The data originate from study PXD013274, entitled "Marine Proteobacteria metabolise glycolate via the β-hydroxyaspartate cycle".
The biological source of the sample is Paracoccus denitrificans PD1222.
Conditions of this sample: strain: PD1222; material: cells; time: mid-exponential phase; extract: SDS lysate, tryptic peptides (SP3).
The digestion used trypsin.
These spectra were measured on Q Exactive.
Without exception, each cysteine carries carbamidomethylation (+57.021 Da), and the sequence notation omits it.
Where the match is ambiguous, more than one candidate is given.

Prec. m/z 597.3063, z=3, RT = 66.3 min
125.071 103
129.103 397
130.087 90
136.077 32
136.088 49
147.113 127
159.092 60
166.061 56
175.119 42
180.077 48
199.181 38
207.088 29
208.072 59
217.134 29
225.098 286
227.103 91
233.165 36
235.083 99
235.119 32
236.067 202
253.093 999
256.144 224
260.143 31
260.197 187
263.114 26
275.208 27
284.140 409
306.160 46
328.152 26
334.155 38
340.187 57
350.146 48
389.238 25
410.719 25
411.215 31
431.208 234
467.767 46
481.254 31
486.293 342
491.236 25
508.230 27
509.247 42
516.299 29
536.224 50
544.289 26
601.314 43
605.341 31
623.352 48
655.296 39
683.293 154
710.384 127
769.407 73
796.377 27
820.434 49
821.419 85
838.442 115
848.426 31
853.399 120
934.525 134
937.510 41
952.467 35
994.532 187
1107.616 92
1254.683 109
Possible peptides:
1. DHPWFIGVQSHPELK | 99%
Chemical formula: C84H120N22O22 | Calculated monoisotopic mass: 1788.8948 Da | Mass error: +1.3 ppm | Share of listed intensity explained: 82% | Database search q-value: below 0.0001 | Protein match: CTP synthase (pyrG, A1B8D4)
Assignments: 147.113 is y1, 260.197 is y2, 389.238 is y3, 486.293 is y4, 623.352 is y5, 710.384 is y6, 838.442 is y7, 937.510 is y8, 994.532 is y9, 1107.616 is y10, 1254.683 is y11, 769.407 is y13^2, 253.093 is b2, 350.146 is b3, 536.224 is b4, 683.293 is b5, 796.377 is b6, 853.399 is b7, 952.467 is b8, 129.103 is y1-H2O, 130.087 is y1-NH3, 605.341 is y5-H2O, 820.434 is y7-H2O, 821.419 is y7-NH3, 410.719 is y7-H2O^2, 411.215 is y7-NH3^2, 235.083 is b2-H2O, 225.098 is a2, 508.230 is a4, 655.296 is a5, 227.103 is internal PE, 235.119 is internal HP, 256.144 is internal PW-CO, 284.140 is internal PW, 306.160 is internal WF-CO, 334.155 is internal WF, 340.187 is internal PEL, 431.208 is internal PWF, 544.289 is internal PWFI, 601.314 is internal PWFIG, 159.092 is imm W